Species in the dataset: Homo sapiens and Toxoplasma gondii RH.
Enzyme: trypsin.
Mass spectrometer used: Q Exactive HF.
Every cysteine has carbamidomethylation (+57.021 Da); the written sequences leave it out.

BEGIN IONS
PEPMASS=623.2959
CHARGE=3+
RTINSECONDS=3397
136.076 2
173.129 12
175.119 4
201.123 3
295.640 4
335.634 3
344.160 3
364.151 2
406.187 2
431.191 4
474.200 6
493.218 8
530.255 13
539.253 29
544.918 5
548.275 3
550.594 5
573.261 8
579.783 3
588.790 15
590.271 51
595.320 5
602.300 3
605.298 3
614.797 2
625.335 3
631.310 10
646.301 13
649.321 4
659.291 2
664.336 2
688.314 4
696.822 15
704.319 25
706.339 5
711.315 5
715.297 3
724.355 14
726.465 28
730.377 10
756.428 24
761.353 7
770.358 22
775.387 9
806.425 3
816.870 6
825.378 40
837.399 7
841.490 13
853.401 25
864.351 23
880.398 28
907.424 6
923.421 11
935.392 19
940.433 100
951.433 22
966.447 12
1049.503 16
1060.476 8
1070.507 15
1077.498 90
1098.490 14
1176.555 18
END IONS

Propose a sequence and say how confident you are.
SLQFTDVHSEEYKER, probability 90%

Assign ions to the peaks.
136.076: immonium Y
173.129: a2
175.119: y1
201.123: b2
364.151: FTD internal
530.255: y8-H2O++
539.253: y8++
579.783: y9-H2O++
588.790: y9++
595.320: y4
646.301: y10++
688.314: y11-NH3++
696.822: y11++
724.355: y5
761.353: y12-H2O++
770.358: y12++
825.378: y13-H2O++
853.401: y6
923.421: y7-NH3
940.433: y7
1060.476: y8-NH3
1077.498: y8
1176.555: y9

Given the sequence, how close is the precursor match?
Error -4.8 ppm vs. calculated m/z 623.2989.